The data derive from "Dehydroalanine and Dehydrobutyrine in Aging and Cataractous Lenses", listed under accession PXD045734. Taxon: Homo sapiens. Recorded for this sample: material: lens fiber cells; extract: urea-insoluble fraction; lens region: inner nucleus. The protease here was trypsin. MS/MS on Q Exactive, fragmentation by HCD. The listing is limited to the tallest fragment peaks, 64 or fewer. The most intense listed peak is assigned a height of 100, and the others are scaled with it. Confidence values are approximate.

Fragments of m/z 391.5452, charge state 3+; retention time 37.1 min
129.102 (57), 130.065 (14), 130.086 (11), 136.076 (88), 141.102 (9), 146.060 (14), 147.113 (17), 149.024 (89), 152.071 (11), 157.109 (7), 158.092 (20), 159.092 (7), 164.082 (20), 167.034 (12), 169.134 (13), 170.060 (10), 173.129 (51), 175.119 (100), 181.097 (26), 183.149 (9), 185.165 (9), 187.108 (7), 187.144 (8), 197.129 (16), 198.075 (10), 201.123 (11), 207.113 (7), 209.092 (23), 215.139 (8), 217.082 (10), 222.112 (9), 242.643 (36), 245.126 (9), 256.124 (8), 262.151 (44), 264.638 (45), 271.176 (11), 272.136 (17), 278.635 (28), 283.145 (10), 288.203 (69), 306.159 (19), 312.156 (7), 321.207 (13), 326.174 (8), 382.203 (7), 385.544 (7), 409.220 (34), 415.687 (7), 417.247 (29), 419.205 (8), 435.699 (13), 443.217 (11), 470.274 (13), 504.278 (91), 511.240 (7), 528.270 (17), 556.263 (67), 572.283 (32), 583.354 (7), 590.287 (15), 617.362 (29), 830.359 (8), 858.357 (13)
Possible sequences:
#1 DRFHLSEIR | 0.99
Calculated monoisotopic mass: 1171.6098 Da; Mass error: +3.4 ppm; Matched intensity: 36%; Bonds covered: 7 of 8; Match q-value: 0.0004; Precursor neutral mass: 1171.614 Da
Marked peaks: 157.109 is y1-H2O; 158.092 is y1-NH3; 175.119 is y1; 271.176 is y2-NH3; 272.136 is b2; 278.635 is b4++; 288.203 is y2; 326.174 is b5-H2O++; 385.544 is precursor-H2O+++; 417.247 is y3; 419.205 is b3; 443.217 is b7++; 504.278 is y4; 528.270 is a4; 556.263 is b4; 617.362 is y5